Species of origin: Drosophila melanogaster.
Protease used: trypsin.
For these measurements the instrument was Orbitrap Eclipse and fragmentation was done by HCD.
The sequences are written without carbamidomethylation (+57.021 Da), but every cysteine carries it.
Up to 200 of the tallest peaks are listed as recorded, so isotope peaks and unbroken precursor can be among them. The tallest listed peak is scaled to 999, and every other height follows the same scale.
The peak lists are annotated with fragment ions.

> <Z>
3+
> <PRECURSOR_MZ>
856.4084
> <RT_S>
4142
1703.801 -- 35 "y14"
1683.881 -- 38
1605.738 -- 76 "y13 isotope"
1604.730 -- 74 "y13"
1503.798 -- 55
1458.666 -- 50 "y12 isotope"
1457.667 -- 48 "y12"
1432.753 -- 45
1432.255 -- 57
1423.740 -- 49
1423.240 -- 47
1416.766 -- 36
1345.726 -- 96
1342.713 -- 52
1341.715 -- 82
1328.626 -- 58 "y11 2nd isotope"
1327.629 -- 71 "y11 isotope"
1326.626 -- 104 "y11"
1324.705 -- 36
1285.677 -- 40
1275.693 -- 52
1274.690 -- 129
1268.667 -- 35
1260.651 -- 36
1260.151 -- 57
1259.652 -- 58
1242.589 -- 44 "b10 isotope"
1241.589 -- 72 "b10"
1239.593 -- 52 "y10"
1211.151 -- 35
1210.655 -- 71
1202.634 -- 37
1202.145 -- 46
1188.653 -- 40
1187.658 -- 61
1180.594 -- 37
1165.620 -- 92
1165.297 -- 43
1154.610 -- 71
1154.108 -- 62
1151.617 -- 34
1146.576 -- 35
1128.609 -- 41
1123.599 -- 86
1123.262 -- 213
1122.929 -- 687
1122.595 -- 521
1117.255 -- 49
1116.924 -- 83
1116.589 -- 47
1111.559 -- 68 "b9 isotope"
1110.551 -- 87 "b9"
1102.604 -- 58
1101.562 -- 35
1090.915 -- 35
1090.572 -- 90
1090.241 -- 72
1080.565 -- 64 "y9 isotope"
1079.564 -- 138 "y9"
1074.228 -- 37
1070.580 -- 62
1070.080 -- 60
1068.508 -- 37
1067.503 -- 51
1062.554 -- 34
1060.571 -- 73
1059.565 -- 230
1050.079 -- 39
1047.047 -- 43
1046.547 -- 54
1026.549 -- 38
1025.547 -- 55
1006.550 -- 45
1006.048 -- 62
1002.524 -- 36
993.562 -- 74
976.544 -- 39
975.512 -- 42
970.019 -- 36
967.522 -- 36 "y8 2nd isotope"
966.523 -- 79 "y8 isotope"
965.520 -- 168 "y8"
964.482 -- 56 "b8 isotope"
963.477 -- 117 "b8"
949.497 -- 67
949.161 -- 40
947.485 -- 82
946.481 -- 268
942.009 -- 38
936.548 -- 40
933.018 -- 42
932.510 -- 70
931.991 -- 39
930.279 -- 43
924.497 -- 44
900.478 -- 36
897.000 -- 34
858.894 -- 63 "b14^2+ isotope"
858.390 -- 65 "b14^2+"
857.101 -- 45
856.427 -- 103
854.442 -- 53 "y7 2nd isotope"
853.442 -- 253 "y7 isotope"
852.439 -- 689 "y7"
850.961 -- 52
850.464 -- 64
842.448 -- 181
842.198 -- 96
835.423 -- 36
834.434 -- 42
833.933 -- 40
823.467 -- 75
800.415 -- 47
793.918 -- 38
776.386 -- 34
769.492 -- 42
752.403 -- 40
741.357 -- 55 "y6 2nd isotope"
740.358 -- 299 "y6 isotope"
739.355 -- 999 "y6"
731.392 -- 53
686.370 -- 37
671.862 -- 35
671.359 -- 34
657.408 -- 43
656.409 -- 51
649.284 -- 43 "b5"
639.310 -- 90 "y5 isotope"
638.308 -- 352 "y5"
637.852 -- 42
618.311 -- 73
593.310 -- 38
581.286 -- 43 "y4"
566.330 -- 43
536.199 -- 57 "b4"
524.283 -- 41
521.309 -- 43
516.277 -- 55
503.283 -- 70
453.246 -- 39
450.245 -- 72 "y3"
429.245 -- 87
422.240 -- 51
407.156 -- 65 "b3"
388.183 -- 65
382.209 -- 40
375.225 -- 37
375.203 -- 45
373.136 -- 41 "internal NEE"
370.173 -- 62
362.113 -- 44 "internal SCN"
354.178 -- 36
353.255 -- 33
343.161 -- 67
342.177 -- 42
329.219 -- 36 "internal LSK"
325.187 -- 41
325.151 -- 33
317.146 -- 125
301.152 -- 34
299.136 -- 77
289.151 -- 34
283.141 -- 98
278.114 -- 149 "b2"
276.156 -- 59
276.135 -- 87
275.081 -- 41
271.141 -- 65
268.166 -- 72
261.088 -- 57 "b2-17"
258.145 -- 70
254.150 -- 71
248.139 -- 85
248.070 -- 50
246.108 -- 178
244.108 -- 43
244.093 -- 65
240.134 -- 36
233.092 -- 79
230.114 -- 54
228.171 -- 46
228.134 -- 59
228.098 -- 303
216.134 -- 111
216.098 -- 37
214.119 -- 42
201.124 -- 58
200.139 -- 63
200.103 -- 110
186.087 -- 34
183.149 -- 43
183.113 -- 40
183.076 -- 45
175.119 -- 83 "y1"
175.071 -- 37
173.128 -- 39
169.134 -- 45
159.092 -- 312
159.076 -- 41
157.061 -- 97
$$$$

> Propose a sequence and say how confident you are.
YNEELSKVFMSCNLITGMFQR
Match confidence: 99%
Alternatives: none close

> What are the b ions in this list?
b2, b3, b4, b5, b8, b9, b10 and b14.

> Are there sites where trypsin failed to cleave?
1 missed: after K7.

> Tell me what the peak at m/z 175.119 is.
The signal at m/z 175.119 corresponds to y1, namely the last residue (R), charge 1+.